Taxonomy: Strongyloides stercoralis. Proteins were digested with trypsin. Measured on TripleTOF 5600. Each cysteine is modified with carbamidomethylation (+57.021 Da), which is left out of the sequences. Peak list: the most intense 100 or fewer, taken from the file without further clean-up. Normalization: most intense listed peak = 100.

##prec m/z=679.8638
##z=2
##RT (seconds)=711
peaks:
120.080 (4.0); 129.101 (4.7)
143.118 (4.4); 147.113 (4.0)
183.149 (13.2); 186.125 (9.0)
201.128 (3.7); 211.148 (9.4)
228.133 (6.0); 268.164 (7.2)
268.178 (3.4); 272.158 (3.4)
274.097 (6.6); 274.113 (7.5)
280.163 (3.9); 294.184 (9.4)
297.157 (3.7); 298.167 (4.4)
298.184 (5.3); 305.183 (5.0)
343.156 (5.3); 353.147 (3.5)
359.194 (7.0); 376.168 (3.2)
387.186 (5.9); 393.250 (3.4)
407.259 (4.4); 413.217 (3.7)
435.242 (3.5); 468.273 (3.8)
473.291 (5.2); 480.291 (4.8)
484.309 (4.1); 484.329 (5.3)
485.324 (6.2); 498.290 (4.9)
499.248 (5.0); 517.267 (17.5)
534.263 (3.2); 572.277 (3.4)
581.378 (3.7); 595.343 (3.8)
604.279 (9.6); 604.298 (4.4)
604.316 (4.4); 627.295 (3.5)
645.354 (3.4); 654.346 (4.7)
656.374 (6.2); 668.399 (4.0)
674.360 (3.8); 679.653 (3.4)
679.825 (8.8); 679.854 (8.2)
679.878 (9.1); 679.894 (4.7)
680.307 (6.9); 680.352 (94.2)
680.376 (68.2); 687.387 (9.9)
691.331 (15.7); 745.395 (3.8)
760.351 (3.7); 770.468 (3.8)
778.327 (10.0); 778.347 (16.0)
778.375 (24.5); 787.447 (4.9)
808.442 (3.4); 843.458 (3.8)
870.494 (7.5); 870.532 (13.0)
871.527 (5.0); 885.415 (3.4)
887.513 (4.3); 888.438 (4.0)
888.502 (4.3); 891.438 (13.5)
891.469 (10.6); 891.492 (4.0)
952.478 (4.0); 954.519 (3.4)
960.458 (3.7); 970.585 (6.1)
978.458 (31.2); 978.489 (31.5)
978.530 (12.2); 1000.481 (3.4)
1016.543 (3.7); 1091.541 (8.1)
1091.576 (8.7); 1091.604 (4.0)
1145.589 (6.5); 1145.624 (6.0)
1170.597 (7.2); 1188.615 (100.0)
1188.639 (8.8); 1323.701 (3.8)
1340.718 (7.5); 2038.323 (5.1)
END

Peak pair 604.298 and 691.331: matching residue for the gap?
Gap: 87.033 | Match: serine (S) | Residue mass: 87.032

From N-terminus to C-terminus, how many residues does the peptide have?
14 residues long.

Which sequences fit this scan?
GLPLSLSSSPDGTK
Confidence in the match: 99%

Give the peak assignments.
1188.615 → y12
978.489 → y10
517.267 → y5
778.347 → y8
691.331 → y7
891.438 → y9
1091.541 → y11
268.164 → b3
1170.597 → y12-H2O
305.183 → y3
499.248 → y5-H2O
498.290 → internal PLSLS
129.101 → y1-H2O
143.118 → a2
604.298 → y6
147.113 → y1
668.399 → b7
468.273 → b5
960.458 → y10-H2O
581.378 → b6
760.351 → y8-H2O

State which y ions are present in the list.
y1, y3, y5, y6, y7, y8, y9, y10, y11 and y12.

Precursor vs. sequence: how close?
Theoretical m/z = 679.8617, thus error = +3.0 ppm.